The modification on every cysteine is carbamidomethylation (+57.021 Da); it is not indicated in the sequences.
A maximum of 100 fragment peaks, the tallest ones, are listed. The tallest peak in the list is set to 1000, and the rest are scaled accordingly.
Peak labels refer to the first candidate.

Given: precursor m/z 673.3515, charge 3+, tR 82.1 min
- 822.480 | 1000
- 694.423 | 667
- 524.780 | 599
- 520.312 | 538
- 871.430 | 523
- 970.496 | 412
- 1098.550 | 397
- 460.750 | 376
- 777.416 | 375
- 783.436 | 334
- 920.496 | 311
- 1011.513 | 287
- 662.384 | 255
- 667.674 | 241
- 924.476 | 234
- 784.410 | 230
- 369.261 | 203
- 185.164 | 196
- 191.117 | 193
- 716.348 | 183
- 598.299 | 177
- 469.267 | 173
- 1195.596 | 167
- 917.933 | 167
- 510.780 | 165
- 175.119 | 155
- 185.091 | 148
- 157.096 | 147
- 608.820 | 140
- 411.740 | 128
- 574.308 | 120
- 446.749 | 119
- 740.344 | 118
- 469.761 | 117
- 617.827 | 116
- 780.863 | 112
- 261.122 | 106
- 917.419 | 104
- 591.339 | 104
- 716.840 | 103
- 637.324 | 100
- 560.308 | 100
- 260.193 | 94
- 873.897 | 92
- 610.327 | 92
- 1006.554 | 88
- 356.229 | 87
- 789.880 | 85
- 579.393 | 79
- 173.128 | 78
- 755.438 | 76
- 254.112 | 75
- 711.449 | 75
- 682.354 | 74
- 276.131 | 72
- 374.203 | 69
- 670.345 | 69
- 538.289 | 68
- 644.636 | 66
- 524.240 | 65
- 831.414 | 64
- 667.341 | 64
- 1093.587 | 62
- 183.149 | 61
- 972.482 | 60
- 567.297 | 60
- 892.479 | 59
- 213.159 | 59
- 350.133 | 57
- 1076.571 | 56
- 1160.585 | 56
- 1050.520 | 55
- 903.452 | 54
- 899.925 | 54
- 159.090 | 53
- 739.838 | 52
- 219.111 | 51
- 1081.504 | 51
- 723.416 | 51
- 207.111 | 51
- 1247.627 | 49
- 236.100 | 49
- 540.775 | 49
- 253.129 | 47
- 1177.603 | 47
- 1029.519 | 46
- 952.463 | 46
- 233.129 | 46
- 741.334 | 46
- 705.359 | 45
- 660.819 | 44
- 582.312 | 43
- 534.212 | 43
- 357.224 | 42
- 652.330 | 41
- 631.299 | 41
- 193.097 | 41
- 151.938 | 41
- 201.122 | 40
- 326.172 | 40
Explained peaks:
| m/z | ion |
|---|---|
| 524.78 | b(9)^2 |
| 871.43 | y(7) |
| 970.50 | y(8) |
| 1098.55 | y(9) |
| 460.75 | b(8)^2 |
| 783.44 | b(7) |
| 920.50 | b(8) |
| 667.67 | p-NH3^3 |
| 784.41 | y(6) |
| 175.12 | y(1) |
| 608.82 | b(11)-H2O^2 |
| 574.31 | b(10)^2 |
| 617.83 | b(11)^2 |
| 637.32 | y(5) |
| 173.13 | a(2) |
| 755.44 | a(7) |
| 254.11 | y(4)-NH3^2 |
| 682.35 | b(12)-H2O^2 |
| 670.35 | b(6) |
| 524.24 | y(4) |
| 831.41 | y(14)^2 |
| 667.34 | p-H2O^3 |
| 350.13 | int(FSD) |
| 903.45 | b(8)-NH3 |
| 540.78 | y(9)-H2O^2 |
| 357.22 | b(3) |
| 652.33 | b(6)-H2O |
| 201.12 | b(2) |
Sequences that fit:
1. SLRPESLHQVSFLFSDR [high, 99%]
Modified residues: none; Error: -2.7 ppm; Explained intensity: 35%; Observed mass: 2017.033 Da; Peptide ends: one end was not made by the enzyme

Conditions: Species: Cricetulus griseus. Recorded for this sample: strain: CHO-K1 (monoclonal antibody producing); material: cells; medium: SFM-II; treatment: 37 °C (no shift). Peptides were generated by digestion with trypsin. Instrument: Orbitrap Eclipse; fragmentation: HCD.